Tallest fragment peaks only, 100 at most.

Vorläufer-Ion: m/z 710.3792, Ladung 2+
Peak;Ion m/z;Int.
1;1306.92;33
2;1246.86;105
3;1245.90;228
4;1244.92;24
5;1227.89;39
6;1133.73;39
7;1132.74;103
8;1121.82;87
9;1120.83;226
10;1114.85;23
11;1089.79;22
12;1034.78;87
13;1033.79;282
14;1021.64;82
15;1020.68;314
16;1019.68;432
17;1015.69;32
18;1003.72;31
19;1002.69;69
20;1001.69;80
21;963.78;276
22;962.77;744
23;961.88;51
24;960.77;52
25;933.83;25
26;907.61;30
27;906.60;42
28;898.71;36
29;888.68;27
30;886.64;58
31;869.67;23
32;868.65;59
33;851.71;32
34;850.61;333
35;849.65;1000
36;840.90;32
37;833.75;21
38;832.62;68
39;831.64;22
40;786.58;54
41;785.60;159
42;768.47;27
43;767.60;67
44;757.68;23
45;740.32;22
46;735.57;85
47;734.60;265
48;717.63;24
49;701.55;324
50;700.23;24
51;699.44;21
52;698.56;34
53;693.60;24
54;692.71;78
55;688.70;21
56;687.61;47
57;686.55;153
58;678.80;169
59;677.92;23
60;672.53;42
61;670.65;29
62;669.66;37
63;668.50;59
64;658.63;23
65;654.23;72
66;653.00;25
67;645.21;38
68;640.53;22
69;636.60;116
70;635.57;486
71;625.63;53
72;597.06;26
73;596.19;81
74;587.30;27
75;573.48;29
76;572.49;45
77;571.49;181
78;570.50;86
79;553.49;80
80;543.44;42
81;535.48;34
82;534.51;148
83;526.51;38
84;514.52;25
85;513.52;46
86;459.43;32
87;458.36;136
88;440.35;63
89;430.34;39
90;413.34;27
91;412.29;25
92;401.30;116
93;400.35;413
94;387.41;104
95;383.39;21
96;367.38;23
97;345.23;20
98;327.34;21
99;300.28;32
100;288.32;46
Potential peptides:
1. IGESALDVTM(ox)VIR	firm
Mods: oxidation on M10
Elemental formula: C60H106N16O21S
Theoretical neutral mass: 1418.7439 Da
Intensity explained: 67%
Bond coverage: 10 of 12
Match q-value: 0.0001
Measured neutral mass: 1418.744 Da
Fragment assignments: y2+ = 288.32, y4+ = 534.51, y5+ = 635.57, y6+ = 734.60, y7+ = 849.65, y8+ = 962.77, y9+ = 1033.79, y10+ = 1120.83, y12+ = 1306.92, b3+ = 300.28, b5+ = 458.36, b6+ = 571.49, b7+ = 686.55, b8+ = 785.60, b9+ = 886.64, b11+ = 1132.74, b12+ = 1245.90, y6-NH3+ = 717.63, y7-H2O+ = 831.64, y7-NH3+ = 832.62, b5-H2O+ = 440.35, b6-H2O+ = 553.49, b7-H2O+ = 668.50, b8-H2O+ = 767.60, b9-H2O+ = 868.65, b12-H2O+ = 1227.89, a5+ = 430.34, b4+ or y3+ = 387.41, parent-H2O++ = 701.55, b5+ iso1 = 459.43, y4+ iso1 = 535.48, b6+ iso1 = 572.49, y5+ iso1 = 636.60, b7+ iso1 = 687.61, y6+ iso1 = 735.57, b8-H2O+ iso1 = 768.47, b8+ iso1 = 786.58, y7-NH3+ iso1 = 833.75, y7+ iso1 = 850.61, b9-H2O+ iso1 = 869.67, y8+ iso1 = 963.78, y9+ iso1 = 1034.78, y10+ iso1 = 1121.82, b11+ iso1 = 1133.73, b12+ iso1 = 1246.86

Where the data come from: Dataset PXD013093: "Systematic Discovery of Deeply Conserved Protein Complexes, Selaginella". Species: Selaginella moellendorffii. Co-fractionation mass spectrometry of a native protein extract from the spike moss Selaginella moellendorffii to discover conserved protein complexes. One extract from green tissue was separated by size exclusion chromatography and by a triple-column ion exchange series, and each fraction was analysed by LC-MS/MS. Experimental condition: run type: fraction series; material: green tissue; extract: native protein extract, size exclusion chromatography; fraction: SEC fraction 20. Peptides were generated by digestion with trypsin. The data come from Orbitrap Fusion Lumos. Fragment tolerance: 0.5 m/z.